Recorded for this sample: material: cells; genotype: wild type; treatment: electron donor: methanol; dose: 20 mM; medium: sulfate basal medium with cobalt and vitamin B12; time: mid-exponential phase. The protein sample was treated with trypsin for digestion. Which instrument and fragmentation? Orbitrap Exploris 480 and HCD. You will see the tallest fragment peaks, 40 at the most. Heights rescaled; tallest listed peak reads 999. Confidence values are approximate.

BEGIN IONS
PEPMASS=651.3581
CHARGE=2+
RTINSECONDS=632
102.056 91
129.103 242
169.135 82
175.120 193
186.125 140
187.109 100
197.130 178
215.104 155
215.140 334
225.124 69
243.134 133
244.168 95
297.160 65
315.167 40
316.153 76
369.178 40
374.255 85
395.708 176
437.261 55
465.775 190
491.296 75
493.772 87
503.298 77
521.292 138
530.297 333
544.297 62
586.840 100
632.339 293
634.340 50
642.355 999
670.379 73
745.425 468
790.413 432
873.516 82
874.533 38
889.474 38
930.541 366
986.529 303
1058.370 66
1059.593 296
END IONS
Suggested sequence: EIEGKIEEAKR
Match confidence: 99%
Mods: none
Formula: C55H96N16O20
Monoisotopic mass: 1300.6987 Da
Precursor mass error: +2.3 ppm
Matched intensity: 67%
Bonds covered: 9 of 10
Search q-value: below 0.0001
Precursor neutral mass: 1300.702 Da
Interpreted peaks:
parent-18^2+	642.355
y6	745.425
y8	930.541
a2	215.140
y9^2+	530.297
y9	1059.593
y5	632.339
y1	175.120
y8^2+	465.775
internal-GK	186.125
y9-18^2+	521.292
b2	243.134
y10^2+	586.840
a1	102.056
y3	374.255
y7	873.516
y4	503.298
b6	670.379
b2-18	225.124
internal-EGK-18	297.160
y7^2+	437.261
internal-EGK	315.167